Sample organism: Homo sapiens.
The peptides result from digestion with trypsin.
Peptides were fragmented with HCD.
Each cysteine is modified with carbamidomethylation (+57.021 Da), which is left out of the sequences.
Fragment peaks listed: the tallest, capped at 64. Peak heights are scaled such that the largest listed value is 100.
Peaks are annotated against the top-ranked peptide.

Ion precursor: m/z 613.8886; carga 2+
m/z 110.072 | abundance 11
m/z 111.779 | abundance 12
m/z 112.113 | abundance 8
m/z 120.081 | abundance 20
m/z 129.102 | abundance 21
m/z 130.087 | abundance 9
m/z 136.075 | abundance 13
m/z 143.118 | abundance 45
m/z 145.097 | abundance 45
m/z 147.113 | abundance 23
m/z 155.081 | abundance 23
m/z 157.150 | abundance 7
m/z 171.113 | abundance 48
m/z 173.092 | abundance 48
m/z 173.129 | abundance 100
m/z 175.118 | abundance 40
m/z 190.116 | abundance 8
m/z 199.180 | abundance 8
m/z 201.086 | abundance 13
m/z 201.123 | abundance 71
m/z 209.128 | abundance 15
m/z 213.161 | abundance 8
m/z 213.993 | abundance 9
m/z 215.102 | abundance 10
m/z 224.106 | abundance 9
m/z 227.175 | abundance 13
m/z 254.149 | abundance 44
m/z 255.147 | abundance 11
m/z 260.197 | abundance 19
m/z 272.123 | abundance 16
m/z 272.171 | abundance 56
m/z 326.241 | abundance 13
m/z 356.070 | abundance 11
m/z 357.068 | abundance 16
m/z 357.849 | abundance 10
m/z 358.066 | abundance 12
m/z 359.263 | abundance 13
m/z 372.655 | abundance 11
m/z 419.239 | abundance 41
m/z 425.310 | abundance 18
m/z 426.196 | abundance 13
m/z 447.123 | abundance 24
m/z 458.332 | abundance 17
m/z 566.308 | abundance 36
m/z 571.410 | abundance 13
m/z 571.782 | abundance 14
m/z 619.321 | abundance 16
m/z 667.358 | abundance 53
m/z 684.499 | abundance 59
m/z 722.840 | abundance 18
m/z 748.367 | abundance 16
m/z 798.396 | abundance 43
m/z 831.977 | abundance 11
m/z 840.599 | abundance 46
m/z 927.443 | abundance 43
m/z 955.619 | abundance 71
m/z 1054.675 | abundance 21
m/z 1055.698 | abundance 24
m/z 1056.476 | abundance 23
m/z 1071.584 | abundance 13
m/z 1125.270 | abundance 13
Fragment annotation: 147.113 y1 | 260.197 y2 | 359.263 y3 | 458.332 y4 | 571.410 y5 | 684.499 y6 | 840.599 y8 | 955.619 y9 | 1054.675 y10 | 173.092 b2 | 129.102 y1-18 | 130.087 y1-17 | 155.081 b2-18 | 254.149 b3-18 | 426.196 b5-18 | 145.097 a2 | 272.123 internal VDG | 326.241 internal VLL | 425.310 internal VLLV
Rank 1: ATVDGVLLVVLK (prob. 99%)
Modified residues: none; Chemical formula: C57H103N13O16; Monoisotopic mass: 1225.7646 Da; Precursor mass error: -1.6 ppm; Intensity explained: 35%; Bond coverage: 9 of 11; Protein: Histone-lysine N-methyltransferase SETD1B (SETD1B, Q9UPS6); Taxon: Homo sapiens